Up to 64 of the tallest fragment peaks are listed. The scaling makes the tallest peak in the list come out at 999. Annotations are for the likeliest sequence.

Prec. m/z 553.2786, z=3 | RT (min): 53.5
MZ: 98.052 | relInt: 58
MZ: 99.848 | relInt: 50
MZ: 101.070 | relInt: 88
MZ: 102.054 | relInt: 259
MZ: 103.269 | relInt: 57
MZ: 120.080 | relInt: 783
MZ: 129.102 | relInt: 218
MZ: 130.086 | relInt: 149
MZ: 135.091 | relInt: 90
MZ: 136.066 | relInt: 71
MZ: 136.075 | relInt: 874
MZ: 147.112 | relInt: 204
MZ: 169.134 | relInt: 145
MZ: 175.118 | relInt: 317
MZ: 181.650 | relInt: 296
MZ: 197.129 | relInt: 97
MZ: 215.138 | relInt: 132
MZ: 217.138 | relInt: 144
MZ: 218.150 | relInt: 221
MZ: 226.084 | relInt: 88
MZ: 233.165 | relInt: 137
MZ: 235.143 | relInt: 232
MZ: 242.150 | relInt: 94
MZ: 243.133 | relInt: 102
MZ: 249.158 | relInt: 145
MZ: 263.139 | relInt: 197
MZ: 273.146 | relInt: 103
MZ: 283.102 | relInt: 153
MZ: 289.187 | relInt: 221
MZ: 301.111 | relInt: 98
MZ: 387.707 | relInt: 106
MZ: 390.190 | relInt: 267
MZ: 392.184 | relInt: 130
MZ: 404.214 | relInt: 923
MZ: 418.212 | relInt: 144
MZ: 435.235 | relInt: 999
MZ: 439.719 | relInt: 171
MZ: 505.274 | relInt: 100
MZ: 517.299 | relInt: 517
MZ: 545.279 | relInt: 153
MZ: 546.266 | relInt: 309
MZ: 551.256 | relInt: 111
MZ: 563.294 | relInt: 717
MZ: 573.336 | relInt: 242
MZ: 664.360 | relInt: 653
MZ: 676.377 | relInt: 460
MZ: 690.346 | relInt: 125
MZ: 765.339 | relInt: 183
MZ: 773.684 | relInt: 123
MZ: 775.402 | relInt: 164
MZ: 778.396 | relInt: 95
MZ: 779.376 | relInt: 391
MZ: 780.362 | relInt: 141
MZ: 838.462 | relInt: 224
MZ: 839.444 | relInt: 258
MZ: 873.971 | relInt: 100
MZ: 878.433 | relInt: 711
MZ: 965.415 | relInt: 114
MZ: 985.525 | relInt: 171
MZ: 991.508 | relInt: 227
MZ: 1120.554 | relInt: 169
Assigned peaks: immonium Q = 101.070, immonium E = 102.054, immonium Y = 136.075, y_1+ = 175.118, a_2+ = 235.143, b_2+ = 263.139, b_3+ = 392.184, y_3-NH3+ = 418.212, y_3+ = 435.235, y_4-NH3+ = 546.266, y_4+ = 563.294, y_5+ = 676.377, b_6+ = 690.346, y_6+ = 839.444, b_8-NH3+ = 965.415
Top candidate: YVELNAEYIQPYR, 99%
Molecular formula: C77H112N18O23
Calculated monoisotopic mass: 1656.8148 Da
Precursor mass error: -0.5 ppm
Bonds covered: 8 of 12
Neutral mass: 1656.814 Da
Residues whose order the peaks leave open: Y1-V2, L4-A6, P11-Y12

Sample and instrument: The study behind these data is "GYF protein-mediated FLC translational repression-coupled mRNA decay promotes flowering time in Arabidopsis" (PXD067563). The sample comes from Arabidopsis thaliana. The sample: material: seedlings; time: 1 week old; genotype: wild type; treatment: GFP-Trap pull-down; extract: GFP-Trap immunoprecipitate, on-bead digest. Digestion enzyme: trypsin. Acquisition details: instrument Orbitrap Eclipse, fragmentation HCD.